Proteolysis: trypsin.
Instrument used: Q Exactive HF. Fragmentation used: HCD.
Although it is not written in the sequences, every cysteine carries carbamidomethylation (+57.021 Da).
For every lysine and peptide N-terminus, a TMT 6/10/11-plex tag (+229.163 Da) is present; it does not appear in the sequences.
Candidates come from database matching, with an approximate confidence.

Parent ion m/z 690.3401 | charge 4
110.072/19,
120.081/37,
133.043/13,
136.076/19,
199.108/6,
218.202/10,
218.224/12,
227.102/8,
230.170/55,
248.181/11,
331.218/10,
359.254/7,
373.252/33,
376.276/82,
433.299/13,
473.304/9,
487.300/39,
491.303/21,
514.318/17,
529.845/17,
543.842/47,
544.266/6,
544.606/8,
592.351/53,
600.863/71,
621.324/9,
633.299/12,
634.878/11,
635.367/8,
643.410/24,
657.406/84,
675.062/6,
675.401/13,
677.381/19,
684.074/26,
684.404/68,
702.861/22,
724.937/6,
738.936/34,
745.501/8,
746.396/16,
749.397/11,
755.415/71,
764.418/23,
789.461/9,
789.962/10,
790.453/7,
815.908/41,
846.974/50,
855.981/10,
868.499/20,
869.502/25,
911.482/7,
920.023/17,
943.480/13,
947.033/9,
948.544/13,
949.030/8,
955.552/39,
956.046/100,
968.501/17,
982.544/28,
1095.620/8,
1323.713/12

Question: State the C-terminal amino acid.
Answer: K, that is, lysine.

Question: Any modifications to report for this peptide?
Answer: None.

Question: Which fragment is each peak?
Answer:
mz,ion
110.072,imm. H
120.081,imm. F
133.043,imm. C(cam)
136.076,imm. Y
230.170,cleaved tag
359.254,y1-NH3
376.276,y1
433.299,y2
514.318,b3
544.266,y13+++
544.606,y13+++ iso1
621.324,y10++
635.367,y4
677.381,b4
702.861,y11++
746.396,b5-H2O
749.397,y5
764.418,b5
815.908,y13++
911.482,b6
943.480,y7
968.501,b7

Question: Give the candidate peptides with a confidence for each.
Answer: GNLYSFGCPEYGQLGHNSDGK
Match confidence: 0.99
Probable co-eluting peptide: TGKPMINLYTDK (3+, m/z 690.08): y2 491.303, y3 592.351, b3 745.501, y4 755.415, y5 868.499, y6 982.544, y7 1095.620, y9 1323.713